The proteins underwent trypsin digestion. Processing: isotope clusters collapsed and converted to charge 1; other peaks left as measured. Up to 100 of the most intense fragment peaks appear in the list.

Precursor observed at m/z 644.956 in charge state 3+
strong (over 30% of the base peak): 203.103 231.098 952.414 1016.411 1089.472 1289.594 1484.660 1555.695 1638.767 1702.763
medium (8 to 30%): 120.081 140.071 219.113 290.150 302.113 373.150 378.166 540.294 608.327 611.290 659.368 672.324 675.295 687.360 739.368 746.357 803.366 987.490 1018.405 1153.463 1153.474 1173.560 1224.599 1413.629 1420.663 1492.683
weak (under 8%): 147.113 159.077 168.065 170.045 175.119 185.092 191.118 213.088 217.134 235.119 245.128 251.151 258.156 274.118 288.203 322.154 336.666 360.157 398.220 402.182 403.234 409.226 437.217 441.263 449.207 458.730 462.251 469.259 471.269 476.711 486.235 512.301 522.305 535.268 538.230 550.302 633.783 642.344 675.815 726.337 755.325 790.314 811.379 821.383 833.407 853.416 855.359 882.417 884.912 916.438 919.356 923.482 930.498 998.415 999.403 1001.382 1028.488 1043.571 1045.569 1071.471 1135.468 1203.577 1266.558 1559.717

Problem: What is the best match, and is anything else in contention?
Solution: TEFAAFLHPEDHSEM(ox)R
Chance of being right: 0.99
Other contenders: none found

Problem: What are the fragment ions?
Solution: 120.081: immonium F, 175.119: y1, 191.118: int FA-CO, 203.103: a2, 213.088: b2-H2O, 219.113: int FA, 231.098: b2, 235.119: int HP, 251.151: int LH, 258.156: y2-CH4SO, 290.150: int FAA, 322.154: y2, 360.157: b3-H2O, 378.166: b3, 398.220: int FLH, 403.234: int AAFL, 437.217: int FAAF, 449.207: b4, 469.259: int AFLH, 538.230: y4, 611.290: y5-CH4SO, 633.783: y10^2, 675.295: y5, 790.314: y6, 855.359: y7-CH4SO, 919.356: y7, 952.414: y8-CH4SO, 1016.411: y8, 1089.472: y9-CH4SO, 1135.468: y9-H2O, 1153.474: y9, 1266.558: y10, 1413.629: y11, 1420.663: y12-CH4SO, 1484.660: y12, 1555.695: y13, 1638.767: y14-CH4SO, 1702.763: y14

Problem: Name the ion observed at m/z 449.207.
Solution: Peak at m/z 449.207, assigned b4: the first 4 residues (TEFA), charge 1+.

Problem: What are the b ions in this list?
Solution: b2, b3 and b4.

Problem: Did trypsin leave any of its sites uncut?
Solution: Count: 0.

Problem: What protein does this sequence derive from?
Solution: Reticulocalbin-3 (LOC118263435, A0A2H1WQL7, Spodoptera frugiperda), residues 179 to 194 (not unique: other genes encoding it, 1).